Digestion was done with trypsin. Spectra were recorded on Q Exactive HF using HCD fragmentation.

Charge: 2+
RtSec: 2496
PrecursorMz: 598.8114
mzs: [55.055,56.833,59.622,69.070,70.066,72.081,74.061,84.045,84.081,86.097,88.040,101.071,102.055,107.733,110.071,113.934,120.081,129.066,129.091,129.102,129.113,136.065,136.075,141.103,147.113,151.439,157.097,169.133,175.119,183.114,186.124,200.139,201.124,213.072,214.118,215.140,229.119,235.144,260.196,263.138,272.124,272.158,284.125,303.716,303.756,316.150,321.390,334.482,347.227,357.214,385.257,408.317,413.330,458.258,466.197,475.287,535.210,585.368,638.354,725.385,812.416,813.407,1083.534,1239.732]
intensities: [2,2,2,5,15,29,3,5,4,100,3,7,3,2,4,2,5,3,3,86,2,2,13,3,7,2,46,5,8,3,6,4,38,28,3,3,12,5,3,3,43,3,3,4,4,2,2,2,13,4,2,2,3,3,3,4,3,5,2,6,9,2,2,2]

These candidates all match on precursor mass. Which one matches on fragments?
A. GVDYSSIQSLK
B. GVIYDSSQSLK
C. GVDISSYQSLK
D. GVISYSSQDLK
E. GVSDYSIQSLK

Option: C; peptide: GVDISSYQSLK.

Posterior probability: 0.99
Interpreted peaks:
ion	m/z
imm. L/I	86.10
a(2)	129.10
b(2)	157.10
b(3)	272.12
IS internal	201.12
imm. V	72.08
y(3)	347.23
imm. Y	136.08
DI internal	229.12
y(7)	812.42
imm. Q	101.07
y(1)	147.11
y(6)	725.39
imm. Q-NH3	84.05
y(4)	475.29
imm. K-NH3	84.08
y(2)	260.20
SSYQ internal	466.20
IS-H2O internal	183.11
y(4)-NH3	458.26
imm. D	88.04
y(5)	638.35
DIS internal	316.15